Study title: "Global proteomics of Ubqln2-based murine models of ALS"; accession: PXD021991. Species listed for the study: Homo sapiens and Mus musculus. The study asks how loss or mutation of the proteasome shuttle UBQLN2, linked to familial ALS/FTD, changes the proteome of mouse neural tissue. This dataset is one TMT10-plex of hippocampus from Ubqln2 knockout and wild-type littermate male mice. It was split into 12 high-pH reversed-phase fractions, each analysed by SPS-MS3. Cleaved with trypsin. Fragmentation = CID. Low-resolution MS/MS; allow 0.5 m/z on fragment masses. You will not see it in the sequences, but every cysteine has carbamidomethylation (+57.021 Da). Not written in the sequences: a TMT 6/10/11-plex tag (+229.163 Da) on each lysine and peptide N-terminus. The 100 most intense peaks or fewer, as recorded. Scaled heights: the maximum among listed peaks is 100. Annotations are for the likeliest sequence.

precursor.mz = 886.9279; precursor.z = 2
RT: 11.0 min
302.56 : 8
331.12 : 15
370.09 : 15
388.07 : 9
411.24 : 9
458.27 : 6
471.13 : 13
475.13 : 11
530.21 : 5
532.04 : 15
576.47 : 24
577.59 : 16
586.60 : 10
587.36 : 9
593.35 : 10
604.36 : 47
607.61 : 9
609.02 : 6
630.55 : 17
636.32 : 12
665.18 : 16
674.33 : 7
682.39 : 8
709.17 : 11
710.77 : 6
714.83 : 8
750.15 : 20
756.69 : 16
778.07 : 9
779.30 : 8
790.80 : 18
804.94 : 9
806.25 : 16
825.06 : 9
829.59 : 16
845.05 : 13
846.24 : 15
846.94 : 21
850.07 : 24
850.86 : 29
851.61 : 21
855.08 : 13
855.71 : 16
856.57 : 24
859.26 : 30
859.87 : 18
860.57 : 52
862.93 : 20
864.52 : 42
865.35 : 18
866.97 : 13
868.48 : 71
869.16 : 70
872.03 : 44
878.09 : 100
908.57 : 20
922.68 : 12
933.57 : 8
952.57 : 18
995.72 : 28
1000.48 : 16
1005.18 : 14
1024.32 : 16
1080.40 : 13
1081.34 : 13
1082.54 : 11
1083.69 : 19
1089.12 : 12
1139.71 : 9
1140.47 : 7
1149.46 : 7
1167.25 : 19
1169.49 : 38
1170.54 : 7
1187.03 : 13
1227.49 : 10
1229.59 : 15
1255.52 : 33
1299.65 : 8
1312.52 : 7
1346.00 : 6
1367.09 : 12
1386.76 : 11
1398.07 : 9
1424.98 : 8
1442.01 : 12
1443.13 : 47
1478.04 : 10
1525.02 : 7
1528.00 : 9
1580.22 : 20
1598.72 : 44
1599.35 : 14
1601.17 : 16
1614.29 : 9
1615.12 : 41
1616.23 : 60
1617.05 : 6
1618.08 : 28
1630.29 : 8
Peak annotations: 411.24 [y9^2]; 908.57 [y10 +S]; 1169.49 [y13 +SSS]; 331.12 [b1 +T]; 388.07 [b2 +G]; 475.13 [b3 +S]; 604.36 [b4 +E]; 952.57 [b8]; 1080.40 [b10 +AG]; 1598.72 [b16]; 370.09 [b2-18]; 458.27 [b3-17]; 674.33 [b5-17]; 1149.46 [b11-18]; 576.47 [a4 or y13-18^2]; 878.09 [precursor-18^2]; 1170.54 [y13 13C]
Sequences that fit:
- TGSESSSSAGSSGSLSR (prob. 99%)
Modifications: only the fixed ones; Elemental formula: C65[13C]4H118N21[15N]O32; Calculated mass: 1771.8387 Da; Precursor mass error: +1.4 ppm; Bond coverage: 8 of 16; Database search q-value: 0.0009; Protein: cAMP-regulated phosphoprotein 21 (Arpp21, Q9DCB4); Protein positions: 406-422; Precursor neutral mass: 1771.841 Da